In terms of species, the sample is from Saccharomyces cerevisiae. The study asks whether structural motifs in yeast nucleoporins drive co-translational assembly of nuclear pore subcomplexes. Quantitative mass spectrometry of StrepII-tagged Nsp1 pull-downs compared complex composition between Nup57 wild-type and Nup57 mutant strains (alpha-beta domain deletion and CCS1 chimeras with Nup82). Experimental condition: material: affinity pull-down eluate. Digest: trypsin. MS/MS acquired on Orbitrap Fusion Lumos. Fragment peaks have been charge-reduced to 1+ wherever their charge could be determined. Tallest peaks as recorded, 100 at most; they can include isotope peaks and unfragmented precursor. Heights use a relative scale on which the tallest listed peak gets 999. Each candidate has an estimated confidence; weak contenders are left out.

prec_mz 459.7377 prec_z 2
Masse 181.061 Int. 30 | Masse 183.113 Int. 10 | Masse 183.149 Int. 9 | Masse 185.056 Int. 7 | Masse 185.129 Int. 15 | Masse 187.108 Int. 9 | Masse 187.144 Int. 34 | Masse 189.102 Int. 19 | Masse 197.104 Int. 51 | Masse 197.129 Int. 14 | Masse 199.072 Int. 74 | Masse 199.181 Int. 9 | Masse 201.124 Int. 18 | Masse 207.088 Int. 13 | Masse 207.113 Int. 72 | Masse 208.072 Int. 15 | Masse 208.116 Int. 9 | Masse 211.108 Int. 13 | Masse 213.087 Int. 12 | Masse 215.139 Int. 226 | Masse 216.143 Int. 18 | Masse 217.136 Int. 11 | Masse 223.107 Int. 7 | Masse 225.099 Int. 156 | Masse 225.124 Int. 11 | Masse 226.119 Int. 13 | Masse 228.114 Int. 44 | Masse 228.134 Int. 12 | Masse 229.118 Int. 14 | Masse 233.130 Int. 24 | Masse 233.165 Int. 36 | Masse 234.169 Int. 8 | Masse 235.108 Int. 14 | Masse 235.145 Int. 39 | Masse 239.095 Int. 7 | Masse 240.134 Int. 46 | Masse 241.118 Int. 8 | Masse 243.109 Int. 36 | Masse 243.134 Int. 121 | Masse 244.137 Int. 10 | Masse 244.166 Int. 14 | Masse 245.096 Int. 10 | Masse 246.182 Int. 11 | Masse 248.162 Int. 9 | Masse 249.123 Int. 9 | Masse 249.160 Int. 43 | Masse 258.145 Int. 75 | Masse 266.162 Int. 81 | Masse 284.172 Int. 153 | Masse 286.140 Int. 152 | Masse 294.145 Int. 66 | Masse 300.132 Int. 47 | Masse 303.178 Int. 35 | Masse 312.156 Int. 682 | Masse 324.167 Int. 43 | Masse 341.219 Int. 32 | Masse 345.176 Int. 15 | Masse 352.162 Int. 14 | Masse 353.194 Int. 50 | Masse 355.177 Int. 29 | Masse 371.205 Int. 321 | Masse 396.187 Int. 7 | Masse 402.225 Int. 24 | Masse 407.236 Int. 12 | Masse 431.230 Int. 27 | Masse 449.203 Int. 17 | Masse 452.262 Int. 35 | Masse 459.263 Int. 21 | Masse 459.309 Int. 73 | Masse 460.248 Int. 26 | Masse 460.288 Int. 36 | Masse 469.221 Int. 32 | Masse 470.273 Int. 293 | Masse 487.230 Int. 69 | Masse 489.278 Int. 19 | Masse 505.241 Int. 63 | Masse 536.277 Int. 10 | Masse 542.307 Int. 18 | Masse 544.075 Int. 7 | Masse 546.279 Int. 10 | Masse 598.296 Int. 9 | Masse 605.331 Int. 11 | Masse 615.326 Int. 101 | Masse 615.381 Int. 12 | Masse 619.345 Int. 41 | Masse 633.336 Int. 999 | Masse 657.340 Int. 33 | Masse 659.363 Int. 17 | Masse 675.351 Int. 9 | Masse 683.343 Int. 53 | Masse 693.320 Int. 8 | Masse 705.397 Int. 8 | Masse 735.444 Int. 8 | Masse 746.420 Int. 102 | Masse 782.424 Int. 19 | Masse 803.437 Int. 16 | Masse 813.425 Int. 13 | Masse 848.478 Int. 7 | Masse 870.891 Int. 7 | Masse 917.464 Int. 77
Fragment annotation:
y2 284.172
y3 371.205
y4 470.273
y5 633.336
y6 746.420
y7 803.437
y7++ 402.225
b3 286.140
b4 449.203
y2-H2O 266.162
y3-H2O 353.194
y4-H2O 452.262
y5-H2O 615.326
a3 258.145
internal-VS 187.108
internal-SH-CO 197.104
internal-SH-H2O 207.088
internal-SH 225.099
internal-VSH 324.167
internal-YVSH 487.230
Call: DGIYVSHK
Confidence: secure
PTMs: none; Chemical formula: C41H63N11O13; Calculated monoisotopic mass: 917.4607 Da; Precursor mass error: +0.2 ppm; Intensity explained: 50%; Backbone bonds with an ion: 6 of 7; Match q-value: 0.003; Specificity: one end was not made by the enzyme